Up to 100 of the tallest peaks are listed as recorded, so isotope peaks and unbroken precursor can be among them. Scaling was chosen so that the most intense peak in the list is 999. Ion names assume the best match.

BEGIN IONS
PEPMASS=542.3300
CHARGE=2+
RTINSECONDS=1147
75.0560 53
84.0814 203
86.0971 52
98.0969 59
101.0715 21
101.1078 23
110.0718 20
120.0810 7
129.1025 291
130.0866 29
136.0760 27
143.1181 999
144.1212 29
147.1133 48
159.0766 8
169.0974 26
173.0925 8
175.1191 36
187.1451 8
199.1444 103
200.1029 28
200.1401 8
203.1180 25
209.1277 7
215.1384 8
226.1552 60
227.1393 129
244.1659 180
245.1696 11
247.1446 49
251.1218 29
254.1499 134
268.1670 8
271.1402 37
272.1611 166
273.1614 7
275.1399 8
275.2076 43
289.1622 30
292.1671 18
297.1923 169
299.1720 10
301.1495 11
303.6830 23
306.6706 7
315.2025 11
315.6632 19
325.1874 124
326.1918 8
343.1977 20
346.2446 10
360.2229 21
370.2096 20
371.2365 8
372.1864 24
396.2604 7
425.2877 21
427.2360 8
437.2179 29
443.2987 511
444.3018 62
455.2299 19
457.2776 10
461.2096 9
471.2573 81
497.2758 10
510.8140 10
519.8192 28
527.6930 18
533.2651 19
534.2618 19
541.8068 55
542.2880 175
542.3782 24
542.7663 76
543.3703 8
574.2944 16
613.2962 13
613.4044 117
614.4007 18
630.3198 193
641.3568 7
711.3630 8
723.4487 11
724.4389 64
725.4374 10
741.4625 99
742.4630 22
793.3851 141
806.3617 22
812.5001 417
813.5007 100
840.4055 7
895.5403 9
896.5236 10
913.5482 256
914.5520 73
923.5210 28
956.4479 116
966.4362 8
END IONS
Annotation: 147.1133: y1 +K, 275.2076: y2 +K, 346.2446: y3 +A, 443.2987: y4 +P, 613.4044: y6 +AV, 741.4625: y7 +Q, 371.2365: y7++, 812.5001: y8 +A, 913.5482: y9 +T, 457.2776: y9++, 272.1611: b2 +(cam)-IT, 343.1977: b3 +A, 471.2573: b4 +Q, 641.3568: b6 +AV, 129.1025: y1-H2O, 130.0866: y1-NH3, 425.2877: y4-H2O, 724.4389: y7-NH3, 895.5403: y9-H2O, 896.5236: y9-NH3, 254.1499: b2-H2O, 325.1874: b3-H2O, 143.1181: a1, 244.1659: a2, 315.2025: a3, 169.0974: PA internal, 173.0925: TA internal, 200.1029: AQ internal, 200.1401: AK internal, 268.1670: AVP internal, 271.1402: AQA internal, 297.1923: PAK internal, 299.1720: QAV internal, 301.1495: TAQ internal, 370.2096: AQAV internal, 372.1864: TAQA internal, 396.2604: VPAK internal, 84.0814: imm. K-NH3, 86.0971: imm. L/I, 101.0715: imm. Q, 101.1078: imm. K, 144.1212: a1 M+1, 245.1696: a2 M+1, 273.1614: b2 M+1, 326.1918: b3-H2O M+1, 444.3018: y4 M+1, 725.4374: y7-NH3 M+1, 742.4630: y7 M+1, 813.5007: y8 M+1, 914.5520: y9 M+1
Proposed peptides:
* (cam)-ITAQAVPAKK	85%
* another sequence or form	15%
Modifications: carbamidomethylation on the N-terminus
Error: +0.6 ppm
Share of listed intensity explained: 72%
Cleavages seen: 8 of 9
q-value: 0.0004
Residues the ladder does not order: A5-V6

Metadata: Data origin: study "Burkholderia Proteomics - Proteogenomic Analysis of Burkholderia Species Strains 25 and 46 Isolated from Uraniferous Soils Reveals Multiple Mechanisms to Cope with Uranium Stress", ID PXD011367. Sample organism: Burkholderia sp. H5.7(2011). Recorded for this sample: strain: SRS-46; genome: SAMN08567954; material: cells; treatment: untreated (no uranium); dose: 0 µM uranium; time: 1 day; medium: 4 M medium with 0.04% yeast extract. Protein digestion was performed with trypsin. Instrument | Q Exactive.